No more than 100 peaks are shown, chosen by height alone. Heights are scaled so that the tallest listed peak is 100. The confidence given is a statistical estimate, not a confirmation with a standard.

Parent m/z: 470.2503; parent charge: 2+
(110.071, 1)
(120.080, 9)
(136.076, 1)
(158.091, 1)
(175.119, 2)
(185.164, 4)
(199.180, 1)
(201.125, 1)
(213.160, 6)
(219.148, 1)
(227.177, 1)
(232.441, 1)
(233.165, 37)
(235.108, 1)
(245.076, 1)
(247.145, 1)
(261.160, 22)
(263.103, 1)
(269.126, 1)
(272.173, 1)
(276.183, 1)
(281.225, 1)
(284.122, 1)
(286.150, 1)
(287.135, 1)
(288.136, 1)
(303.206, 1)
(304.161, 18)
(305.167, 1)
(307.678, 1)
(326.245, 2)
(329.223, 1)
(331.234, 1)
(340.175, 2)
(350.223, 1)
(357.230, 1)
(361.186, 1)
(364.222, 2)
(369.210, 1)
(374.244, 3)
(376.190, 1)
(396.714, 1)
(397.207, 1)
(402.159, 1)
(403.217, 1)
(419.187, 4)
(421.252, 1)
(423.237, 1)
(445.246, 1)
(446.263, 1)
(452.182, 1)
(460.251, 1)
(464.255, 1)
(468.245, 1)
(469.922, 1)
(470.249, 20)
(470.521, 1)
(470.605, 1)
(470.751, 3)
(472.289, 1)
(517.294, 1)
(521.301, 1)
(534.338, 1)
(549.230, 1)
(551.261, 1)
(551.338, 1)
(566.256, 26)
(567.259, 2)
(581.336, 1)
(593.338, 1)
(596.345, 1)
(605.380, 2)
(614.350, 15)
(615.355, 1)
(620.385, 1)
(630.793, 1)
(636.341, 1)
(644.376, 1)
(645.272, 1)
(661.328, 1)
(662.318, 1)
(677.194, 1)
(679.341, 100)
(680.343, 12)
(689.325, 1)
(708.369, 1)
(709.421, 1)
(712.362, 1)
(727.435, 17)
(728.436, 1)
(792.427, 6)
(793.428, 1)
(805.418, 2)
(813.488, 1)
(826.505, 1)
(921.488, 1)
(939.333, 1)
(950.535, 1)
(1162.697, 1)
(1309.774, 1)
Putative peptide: FIIFDER
Conf.: 99%
Mass error: -0.1 ppm
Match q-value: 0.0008
Protein match: Glycerol kinase, glycosomal (GK, Q9NJP9)
Stretches of unproven order: none
Explained peaks: 175.119 y1, 304.161 y2, 419.187 y3, 566.256 y4, 679.341 y5, 340.175 y5²⁺, 792.427 y6, 396.714 y6²⁺, 261.160 b2, 374.244 b3, 636.341 b5, 158.091 y1-NH3, 286.150 y2-H2O, 287.135 y2-NH3, 402.159 y3-NH3, 549.230 y4-NH3, 661.328 y5-H2O, 662.318 y5-NH3, 233.165 a2, 470.249 p²⁺, 199.180 II-CO internal, 227.177 II internal, 235.108 FD-CO internal, 245.076 DE internal, 263.103 FD internal, 376.190 IFD internal, 120.080 imm F, 305.167 y2+i, 470.751 p²⁺+i, 567.259 y4+i, 680.343 y5+i, 793.428 y6+i

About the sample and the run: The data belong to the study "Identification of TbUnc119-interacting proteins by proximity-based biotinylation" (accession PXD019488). Sample species: Trypanosoma brucei. Recorded for this sample: strain: procyclic form; material: cells; genotype: N-terminal BioID2 fusion of TbUnc119 (3HA-BioID2-TbUnc119), cumate-inducible; treatment: proximity biotinylation bait: TbUnc119; extract: streptavidin affinity-purified biotinylated proteins, on-bead trypsin digest. Protease for the digest: trypsin. Recorded on TripleTOF 5600.